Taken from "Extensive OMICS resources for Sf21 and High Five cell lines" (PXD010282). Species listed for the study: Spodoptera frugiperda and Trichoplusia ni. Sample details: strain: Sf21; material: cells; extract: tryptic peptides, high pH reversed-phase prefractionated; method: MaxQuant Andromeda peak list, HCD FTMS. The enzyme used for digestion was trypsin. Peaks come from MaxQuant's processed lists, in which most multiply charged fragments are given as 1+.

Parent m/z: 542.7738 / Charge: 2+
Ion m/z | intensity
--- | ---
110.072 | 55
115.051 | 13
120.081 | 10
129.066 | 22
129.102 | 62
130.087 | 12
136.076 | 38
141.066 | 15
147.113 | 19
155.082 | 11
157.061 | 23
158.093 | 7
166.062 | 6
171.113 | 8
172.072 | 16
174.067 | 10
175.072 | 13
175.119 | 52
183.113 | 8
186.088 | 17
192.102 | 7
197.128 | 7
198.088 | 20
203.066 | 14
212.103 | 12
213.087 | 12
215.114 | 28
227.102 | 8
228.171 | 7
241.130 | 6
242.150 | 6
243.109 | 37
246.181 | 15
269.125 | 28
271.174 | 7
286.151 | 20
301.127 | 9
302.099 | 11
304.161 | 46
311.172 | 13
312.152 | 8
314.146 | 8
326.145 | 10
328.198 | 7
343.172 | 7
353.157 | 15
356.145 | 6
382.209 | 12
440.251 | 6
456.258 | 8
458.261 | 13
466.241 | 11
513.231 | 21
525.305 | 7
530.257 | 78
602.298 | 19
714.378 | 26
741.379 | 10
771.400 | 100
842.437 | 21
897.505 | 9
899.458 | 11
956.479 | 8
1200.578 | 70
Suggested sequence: AGGGAGLAPEER
Confidence: high
Molecular formula: C44H73N15O17 | Intensity explained: 48% | Cleavages seen: 8 of 11 | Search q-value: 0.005 | Species: Spodoptera frugiperda | Order taken from the database: A1-G2, L7-A8, P9-E10
Ions assigned: GG internal = 115.05; b_2 = 129.07; a_3 = 158.09; GL internal = 171.11; GGG internal = 172.07; y_1 = 175.12; b_3 = 186.09; a_4 = 215.11; PE internal = 227.10; AGL internal = 242.15; b_4 = 243.11; y_2-18 = 286.15; y_2 = 304.16; b_5 = 314.15; b_6-18 = 353.16; PEE internal = 356.15; b_7-18 = 466.24; y_4-17 = 513.23; y_4 = 530.26; y_6 = 714.38; y_7 = 771.40; y_8 = 842.44; y_9 = 899.46; y_10 = 956.48